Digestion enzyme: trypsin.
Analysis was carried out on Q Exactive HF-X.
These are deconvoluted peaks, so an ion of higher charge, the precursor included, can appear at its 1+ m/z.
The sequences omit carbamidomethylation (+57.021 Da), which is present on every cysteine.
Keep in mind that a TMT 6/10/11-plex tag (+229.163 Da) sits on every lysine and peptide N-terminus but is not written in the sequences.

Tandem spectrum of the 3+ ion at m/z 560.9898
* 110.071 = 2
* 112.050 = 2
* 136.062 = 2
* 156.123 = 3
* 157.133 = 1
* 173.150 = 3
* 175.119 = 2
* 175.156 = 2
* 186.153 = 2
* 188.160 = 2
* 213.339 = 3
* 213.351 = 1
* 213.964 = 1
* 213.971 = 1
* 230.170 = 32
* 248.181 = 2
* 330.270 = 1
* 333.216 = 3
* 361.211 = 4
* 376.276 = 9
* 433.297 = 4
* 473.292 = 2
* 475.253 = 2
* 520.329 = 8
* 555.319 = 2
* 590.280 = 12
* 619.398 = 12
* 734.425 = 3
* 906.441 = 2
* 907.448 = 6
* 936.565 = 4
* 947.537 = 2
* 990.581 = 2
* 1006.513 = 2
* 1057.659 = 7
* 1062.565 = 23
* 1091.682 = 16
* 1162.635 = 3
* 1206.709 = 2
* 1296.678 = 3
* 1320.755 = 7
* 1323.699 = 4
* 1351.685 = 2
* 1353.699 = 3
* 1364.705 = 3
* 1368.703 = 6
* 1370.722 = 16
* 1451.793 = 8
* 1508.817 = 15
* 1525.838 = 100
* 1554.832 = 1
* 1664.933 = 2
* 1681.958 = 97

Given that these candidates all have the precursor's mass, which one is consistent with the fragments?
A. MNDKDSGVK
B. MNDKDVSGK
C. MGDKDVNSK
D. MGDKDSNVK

MNDKDVSGK (B).

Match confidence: 99%
Peaks accounted for: cleaved tag (230.170), a1 (333.216), b1 (361.211), y1 (376.276), y2 (433.297), b2 (475.253), y3 (520.329), precursor-NH3+++ (555.319), b3 (590.280), y4 (619.398), y5 (734.425), b4 (947.537), b5 (1062.565), y6 (1091.682), y7 (1206.709), y8 (1320.755)